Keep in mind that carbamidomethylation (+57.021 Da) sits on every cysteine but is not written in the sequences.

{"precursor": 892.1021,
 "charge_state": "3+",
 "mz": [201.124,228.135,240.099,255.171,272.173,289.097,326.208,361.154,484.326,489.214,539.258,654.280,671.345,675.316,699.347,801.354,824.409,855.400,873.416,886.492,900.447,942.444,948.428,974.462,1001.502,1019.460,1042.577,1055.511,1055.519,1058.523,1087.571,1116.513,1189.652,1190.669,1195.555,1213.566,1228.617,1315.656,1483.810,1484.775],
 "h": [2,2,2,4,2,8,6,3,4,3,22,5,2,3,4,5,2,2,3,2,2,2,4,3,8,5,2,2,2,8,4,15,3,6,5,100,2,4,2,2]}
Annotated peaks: b2 (201.124), CQ internal (289.097), b3 (361.154), b4 (489.214), y5 (539.258), y6 (654.280), PPAFFN(deam) internal (675.316), b6 (699.347), y7 (801.354), b8-H2O (855.400), b8 (873.416), b9-H2O (942.444), y8 (948.428), y9 (1019.460), b10-H2O (1055.519), y10 (1116.513), y11-H2O (1195.555), y11 (1213.566)
Peptide call: SICQPISSSITSSLPPAFFN(deam)SGYGR - secure, 99%
Formula: C118H180N30O39S; Calculated monoisotopic mass: 2673.2745 Da; Precursor error: +3.7 ppm; Matched intensity: 72%; Backbone bonds with an ion: 12 of 24; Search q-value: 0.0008; From protein: Uncharacterized protein (SMACR_06411, A0A8S8ZEP7); Residues: 189-213; Species: Sordaria macrospora

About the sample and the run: Species: Sordaria macrospora. Experimental condition: material: mycelium; medium: Sordaria Westergaard's medium with 50 nM biotin and 40 mg/L arginine; time: 4 days growth; treatment: biotin boost 10 µM, 30 min; extract: biotin affinity purification (Strep-Tactin). The protease used was trypsin. Run on Q Exactive HF. Fragment m/z values are singly charged equivalents where a charge could be assigned, and as recorded otherwise.